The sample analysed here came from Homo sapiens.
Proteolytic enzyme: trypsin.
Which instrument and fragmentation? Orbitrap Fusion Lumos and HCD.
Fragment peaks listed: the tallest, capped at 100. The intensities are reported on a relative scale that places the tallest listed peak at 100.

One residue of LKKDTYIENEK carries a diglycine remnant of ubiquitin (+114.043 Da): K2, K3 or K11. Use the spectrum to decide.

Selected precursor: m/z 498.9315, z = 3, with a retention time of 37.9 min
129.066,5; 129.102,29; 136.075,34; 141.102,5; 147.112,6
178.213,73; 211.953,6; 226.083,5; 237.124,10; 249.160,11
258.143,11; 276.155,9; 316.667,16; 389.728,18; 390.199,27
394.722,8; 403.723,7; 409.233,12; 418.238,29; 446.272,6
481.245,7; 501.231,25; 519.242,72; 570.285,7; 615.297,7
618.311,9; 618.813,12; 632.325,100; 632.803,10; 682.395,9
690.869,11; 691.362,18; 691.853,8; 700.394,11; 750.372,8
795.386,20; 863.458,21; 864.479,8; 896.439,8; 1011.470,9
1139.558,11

The site is K2, that is, LK(+114.04)KDTYIENEK. Modification at K2 explains y9 2+ at 570.285 and y9 at 1139.558; modification at K3 does not. Compatible with y4 at 519.242, y5 at 632.325 and b6 at 863.458: K2. Not compatible: K11.

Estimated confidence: very strong
Peak labels:
  147.112 y1
  276.155 y2
  390.199 y3
  519.242 y4
  632.325 y5
  316.667 y5 2+
  795.386 y6
  896.439 y7
  1011.470 y8
  1139.558 y9
  570.285 y9 2+
  691.362 y10 2+
  700.394 b5
  863.458 b6
  129.102 y1-H2O
  258.143 y2-H2O
  501.231 y4-H2O
  615.297 y5-NH3
  682.395 b5-H2O
  136.075 immonium Y